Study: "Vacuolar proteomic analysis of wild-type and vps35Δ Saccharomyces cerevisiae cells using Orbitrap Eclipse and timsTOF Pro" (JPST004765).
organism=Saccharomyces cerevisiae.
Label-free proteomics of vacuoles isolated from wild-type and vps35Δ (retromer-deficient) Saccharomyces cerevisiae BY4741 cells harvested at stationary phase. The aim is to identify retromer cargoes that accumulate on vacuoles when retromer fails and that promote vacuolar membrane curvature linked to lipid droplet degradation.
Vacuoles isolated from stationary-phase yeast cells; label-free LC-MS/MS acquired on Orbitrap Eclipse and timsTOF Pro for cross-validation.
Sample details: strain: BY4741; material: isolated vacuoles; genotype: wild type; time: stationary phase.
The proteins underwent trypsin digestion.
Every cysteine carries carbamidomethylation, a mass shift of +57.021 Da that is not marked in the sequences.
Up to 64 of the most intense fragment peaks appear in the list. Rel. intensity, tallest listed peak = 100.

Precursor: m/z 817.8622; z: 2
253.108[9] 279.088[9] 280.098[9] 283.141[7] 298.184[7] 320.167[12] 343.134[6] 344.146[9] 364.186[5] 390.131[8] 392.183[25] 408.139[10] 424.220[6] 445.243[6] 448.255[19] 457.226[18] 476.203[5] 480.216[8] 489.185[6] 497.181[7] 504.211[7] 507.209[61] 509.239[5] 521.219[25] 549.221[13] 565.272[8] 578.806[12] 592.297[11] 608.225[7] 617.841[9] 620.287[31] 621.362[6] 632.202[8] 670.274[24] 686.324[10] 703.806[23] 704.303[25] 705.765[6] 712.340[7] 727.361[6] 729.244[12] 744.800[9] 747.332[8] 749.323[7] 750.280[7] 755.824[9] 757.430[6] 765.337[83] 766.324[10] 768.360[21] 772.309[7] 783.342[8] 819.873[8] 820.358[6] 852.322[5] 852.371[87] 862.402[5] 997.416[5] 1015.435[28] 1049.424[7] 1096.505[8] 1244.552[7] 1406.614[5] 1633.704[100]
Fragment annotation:
- y3, 424.22
- y6, 765.34
- y7, 852.37
- y8, 1015.44
- y11, 1406.61
- y11^2+, 703.81
- b3, 392.18
- b4, 507.21
- b5, 620.29
- b6, 783.34
- b9, 1096.51
- y6-18, 747.33
- y8-18, 997.42
- a3, 364.19
- a5, 592.30
- int(EYD-18), 390.13
- int(EYD), 408.14
- y11^2+ isotope, 704.30
Best hit: VEYDIYSPEDNYK (almost certain, 99%)
Mods: none
Calculated mass: 1633.7148 Da
Precursor error: -3.0 ppm
Backbone bonds with an ion: 8 of 12
Protein's organism: Saccharomyces cerevisiae
Order not fixed by the main ion series: V1-E2, P8-E9, N11-K13